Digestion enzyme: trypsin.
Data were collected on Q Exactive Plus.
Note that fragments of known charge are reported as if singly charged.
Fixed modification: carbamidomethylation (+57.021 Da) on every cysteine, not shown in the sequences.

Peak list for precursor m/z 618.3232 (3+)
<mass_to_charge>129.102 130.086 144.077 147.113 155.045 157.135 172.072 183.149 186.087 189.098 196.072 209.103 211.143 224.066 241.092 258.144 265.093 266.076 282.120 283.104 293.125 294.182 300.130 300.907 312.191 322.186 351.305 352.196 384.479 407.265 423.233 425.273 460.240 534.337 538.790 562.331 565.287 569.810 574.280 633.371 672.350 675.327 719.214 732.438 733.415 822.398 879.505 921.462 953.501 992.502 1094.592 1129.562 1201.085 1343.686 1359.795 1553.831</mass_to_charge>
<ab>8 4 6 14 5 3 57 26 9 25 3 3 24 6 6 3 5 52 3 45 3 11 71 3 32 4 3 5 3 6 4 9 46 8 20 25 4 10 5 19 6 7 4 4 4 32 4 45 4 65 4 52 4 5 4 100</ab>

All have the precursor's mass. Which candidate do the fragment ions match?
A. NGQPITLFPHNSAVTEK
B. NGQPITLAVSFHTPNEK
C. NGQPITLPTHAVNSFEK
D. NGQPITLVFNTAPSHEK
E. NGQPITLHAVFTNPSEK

NGQPITLHAVFTNPSEK (E). The matched b and y ions number 8 for A, 8 for B, 8 for C, 8 for D and 14 for E.

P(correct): 0.99
Identified fragments: y14+ at 1553.831, b3+ at 300.130, y9+ at 992.502, b2+ at 172.072, y10+ at 1129.562, y4+ at 460.240, b3-NH3+ at 283.104, y8+ at 921.462, y7+ at 822.398, internal PIT at 312.191, internal PI-CO at 183.149, internal PITLH at 562.331, internal PI at 211.143, internal PITLHA at 633.371, y1+ at 147.113, internal PIT-H2O at 294.182, internal GQ at 186.087, internal PITL at 425.273, y1-H2O+ at 129.102, y6+ at 675.327, y12++ at 672.350, a2+ at 144.077, internal TLH at 352.196, y5+ at 574.280, b2-NH3+ at 155.045, y12+ at 1343.686, internal TLHA at 423.233, y10++ at 565.287, y1-NH3+ at 130.086, internal LHA at 322.186, internal HA at 209.103, y2-H2O+ at 258.144, b3-H2O+ at 282.120